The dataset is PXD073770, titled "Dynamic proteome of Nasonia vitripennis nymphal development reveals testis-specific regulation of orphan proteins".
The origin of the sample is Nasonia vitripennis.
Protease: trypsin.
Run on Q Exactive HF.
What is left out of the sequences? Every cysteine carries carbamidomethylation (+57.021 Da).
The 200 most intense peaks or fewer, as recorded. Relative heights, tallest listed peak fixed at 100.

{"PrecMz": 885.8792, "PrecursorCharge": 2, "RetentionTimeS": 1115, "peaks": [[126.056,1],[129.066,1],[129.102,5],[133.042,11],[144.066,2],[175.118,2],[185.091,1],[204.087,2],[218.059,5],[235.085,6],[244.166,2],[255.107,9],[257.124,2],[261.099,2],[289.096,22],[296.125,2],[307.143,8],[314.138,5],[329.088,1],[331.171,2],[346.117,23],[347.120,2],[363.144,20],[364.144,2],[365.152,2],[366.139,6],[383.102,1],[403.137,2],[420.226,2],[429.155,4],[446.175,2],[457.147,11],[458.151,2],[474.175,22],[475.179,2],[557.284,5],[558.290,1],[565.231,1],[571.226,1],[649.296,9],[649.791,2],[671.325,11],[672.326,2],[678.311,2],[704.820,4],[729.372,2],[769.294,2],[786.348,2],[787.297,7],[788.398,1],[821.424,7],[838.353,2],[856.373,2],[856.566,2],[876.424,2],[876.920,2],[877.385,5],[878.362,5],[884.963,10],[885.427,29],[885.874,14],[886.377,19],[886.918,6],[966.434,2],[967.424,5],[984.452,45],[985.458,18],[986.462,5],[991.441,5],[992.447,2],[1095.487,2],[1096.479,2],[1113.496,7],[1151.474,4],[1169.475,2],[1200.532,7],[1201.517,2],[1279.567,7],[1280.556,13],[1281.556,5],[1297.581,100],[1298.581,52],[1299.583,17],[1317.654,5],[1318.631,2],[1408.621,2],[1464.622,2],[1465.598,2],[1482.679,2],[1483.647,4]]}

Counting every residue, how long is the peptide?
16 residues.

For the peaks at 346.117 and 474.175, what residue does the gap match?
Taking the difference yields 128.058, in agreement with glutamine (Q), residue mass 128.059.

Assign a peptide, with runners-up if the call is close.
- AGCGQPSEPTDNHLCK (prob. 0.99)

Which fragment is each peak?
- y11, 1297.581
- y11 M+1, 1298.581
- y8, 984.452
- b4, 346.117
- b3, 289.096
- b5, 474.175
- p^2 M+1, 886.377
- y8 M+1, 985.458
- y11 M+2, 1299.583
- p^2, 885.874
- y11-NH3, 1280.556
- y5, 671.325
- b5-NH3, 457.147
- imm C(cam), 133.042
- y11^2, 649.296
- y2, 307.143
- b8, 787.297
- y10, 1200.532
- y11-H2O, 1279.567
- y9, 1113.496
- int. GC, 218.059
- y1-H2O, 129.102
- y8 M+2, 986.462
- y4, 557.284
- y8-NH3, 967.424
- y11-NH3 M+1, 1281.556
- y6, 786.348
- y8-H2O, 966.434
- y3, 420.226
- b5-NH3 M+1, 458.151
- b5 M+1, 475.179
- y9-H2O, 1095.487
- y13, 1482.679
- b8-H2O, 769.294
- a3, 261.099
- y5 M+1, 672.326
- b14, 1464.622
- b4 M+1, 347.120
- int. GCGQ, 403.137
- y12-NH3, 1408.621
- b6, 571.226
- int. PTDNH, 565.231
- y4 M+1, 558.290
- int. PS, 185.091
- b2, 129.066

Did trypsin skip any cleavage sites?
No.